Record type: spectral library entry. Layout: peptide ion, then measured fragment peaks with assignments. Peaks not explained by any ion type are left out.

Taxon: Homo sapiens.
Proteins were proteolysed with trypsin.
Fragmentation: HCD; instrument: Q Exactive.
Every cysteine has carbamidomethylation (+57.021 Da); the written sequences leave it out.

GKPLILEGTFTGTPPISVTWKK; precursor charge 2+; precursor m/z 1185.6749
(129.102,20) = y1-H2O
(183.149,8) = PL-CO internal
(211.144,33) = PL internal
(275.208,9) = y2
(324.228,39) = PLI internal
(437.312,17) = PLIL internal
(461.287,11) = y3
(481.350,10) = a5
(492.318,10) = b5-NH3
(509.345,22) = b5
(562.334,31) = y4
(566.356,19) = PLILE internal
(622.426,17) = b6
(748.435,21) = y6
(751.470,23) = b7
(1038.604,9) = b10-H2O
(1055.622,100) = y9
(1084.110,10) = y20-H2O²⁺
(1093.113,37) = y20²⁺
(1156.672,11) = y10
(1157.660,14) = b11
(1176.672,24) = prec-H2O²⁺
(1213.693,30) = y11
(1297.718,9) = b13-H2O
(1314.740,36) = y12
(1315.729,49) = b13
(1461.810,27) = y13
(1562.856,14) = y14
(1601.870,8) = y15-H2O
(1619.874,55) = y15
(1730.909,13) = y16-H2O
(1748.921,42) = y16
(1862.004,41) = y17
ID confidence: high

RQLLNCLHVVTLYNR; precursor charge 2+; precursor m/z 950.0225
(112.087,2) = immonium R-NH3
(157.108,6) = y1-H2O
(175.119,12) = y1
(518.279,5) = b8²⁺
(567.813,6) = b9²⁺
(617.348,4) = b10²⁺
(658.866,9) = b11-H2O²⁺
(666.353,3) = y5
(667.869,5) = b11²⁺
(715.406,4) = b12-H2O²⁺
(765.420,3) = y6
(862.963,3) = b14²⁺
(863.466,4) = y14-NH3²⁺
(864.496,3) = y7
(871.976,3) = y14²⁺
(898.495,3) = b7
(941.018,12) = prec-H2O²⁺
(941.508,100) = prec-NH3²⁺
(1001.552,4) = y8
(1114.634,2) = y9
(1134.614,4) = b9
(1233.689,4) = b10
(1388.703,2) = y11
(1447.829,2) = b12
(1614.869,3) = y13
(1724.927,6) = b14
(1742.934,7) = y14
ID confidence: high

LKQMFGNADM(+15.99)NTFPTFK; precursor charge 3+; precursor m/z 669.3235
(101.071,25) = immonium Q
(120.081,54) = immonium F
(129.102,100) = y1-H2O
(130.086,14) = y1-NH3
(147.113,27) = y1
(242.186,23) = b2
(260.106,10) = QM internal
(294.181,24) = y2
(370.244,16) = b3
(395.229,12) = y3
(474.270,12) = y4-H2O
(492.281,93) = y4
(639.349,33) = y5
(648.352,9) = b5
(740.398,19) = y6
(837.417,11) = y7-NH3
(854.440,29) = y7
(1005.479,11) = b9
(1116.502,9) = y9
ID confidence: high